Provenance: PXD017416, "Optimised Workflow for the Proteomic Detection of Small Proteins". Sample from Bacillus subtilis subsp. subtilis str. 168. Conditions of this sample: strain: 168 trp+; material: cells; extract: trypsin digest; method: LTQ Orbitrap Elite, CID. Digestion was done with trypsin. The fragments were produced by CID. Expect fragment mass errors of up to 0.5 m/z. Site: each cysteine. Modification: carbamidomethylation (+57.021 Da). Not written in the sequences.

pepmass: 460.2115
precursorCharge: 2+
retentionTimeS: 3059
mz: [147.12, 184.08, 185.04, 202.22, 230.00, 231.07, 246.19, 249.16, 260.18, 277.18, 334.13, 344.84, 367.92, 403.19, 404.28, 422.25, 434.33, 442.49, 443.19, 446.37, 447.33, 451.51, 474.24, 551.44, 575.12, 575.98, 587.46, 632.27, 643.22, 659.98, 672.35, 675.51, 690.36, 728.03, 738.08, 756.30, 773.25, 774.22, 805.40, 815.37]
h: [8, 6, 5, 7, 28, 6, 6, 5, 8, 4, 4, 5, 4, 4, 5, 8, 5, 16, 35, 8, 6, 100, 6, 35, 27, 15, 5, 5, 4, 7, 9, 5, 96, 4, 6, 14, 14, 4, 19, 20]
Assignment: NDDEWLK
Est. probability: 99%
Runners-up: none
Chemical formula: C40H58N10O15
Theoretical neutral mass: 918.4083 Da
Error: +0.1 ppm
Cleavages seen: 6 of 6
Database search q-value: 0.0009
Source protein: Succinate dehydrogenase flavoprotein subunit (sdhA, P08065)
Residues: 541-547
Taxon: Bacillus subtilis
Observed mass: 918.408 Da
Order taken from the database: none
Annotation:
147.12: y1
202.22: a2
230.00: b2
260.18: y2
403.19: y6^2
446.37: y3
451.51: precursor-18^2
474.24: b4
575.12: y4
632.27: a5
643.22: b5-17
672.35: y5-18
690.36: y5
756.30: b6-17
773.25: b6
774.22: b6 iso1
805.40: y6